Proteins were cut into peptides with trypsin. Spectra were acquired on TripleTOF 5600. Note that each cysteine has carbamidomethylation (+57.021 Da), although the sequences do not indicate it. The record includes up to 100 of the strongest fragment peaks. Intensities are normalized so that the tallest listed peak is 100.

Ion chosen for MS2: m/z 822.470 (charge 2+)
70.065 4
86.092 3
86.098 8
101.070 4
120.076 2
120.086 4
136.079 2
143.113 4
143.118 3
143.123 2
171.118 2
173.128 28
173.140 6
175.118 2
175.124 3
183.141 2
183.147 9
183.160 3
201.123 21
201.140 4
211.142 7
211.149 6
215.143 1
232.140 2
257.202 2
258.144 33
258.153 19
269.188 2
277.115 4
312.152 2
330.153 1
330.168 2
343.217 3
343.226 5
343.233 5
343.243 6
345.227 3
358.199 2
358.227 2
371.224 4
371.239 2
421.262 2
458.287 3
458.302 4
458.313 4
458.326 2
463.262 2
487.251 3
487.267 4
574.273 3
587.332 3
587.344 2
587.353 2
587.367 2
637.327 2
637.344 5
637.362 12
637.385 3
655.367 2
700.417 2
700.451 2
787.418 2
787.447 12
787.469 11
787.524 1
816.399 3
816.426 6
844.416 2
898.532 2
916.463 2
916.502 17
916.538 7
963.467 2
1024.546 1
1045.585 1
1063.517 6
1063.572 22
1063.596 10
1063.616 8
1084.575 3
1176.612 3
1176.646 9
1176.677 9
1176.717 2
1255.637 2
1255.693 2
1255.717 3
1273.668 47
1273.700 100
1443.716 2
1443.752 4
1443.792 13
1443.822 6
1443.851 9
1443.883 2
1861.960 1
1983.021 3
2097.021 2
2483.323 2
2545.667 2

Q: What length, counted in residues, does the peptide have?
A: Peptide length = 15 residues.

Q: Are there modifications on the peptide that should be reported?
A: Modifications to report: none.

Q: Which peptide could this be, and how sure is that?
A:
* TVGLPLFESLEILGR (0.99)

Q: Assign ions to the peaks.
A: 70.065 [Imm-P], 86.098 [Imm-L/I], 173.128 [a2], 175.118 [y1], 183.147 [int(LP-CO)], 201.123 [b2], 211.142 [int(LP)], 232.140 [y2], 258.144 [b3], 312.152 [int(ESL-H2O)], 330.168 [int(ESL)], 343.233 [a4], 345.227 [y3], 371.224 [b4], 458.313 [y4], 487.251 [int(PLFE)], 587.353 [y5], 637.362 [y11++], 787.469 [y7], 916.502 [y8], 1045.585 [y9-H2O], 1063.572 [y9], 1176.677 [y10], 1255.693 [y11-H2O], 1273.700 [y11], 1443.822 [y13]

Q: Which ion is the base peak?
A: m/z 1273.700 is due to y11, that is, the last 11 residues (PLFESLEILGR), charge 1+.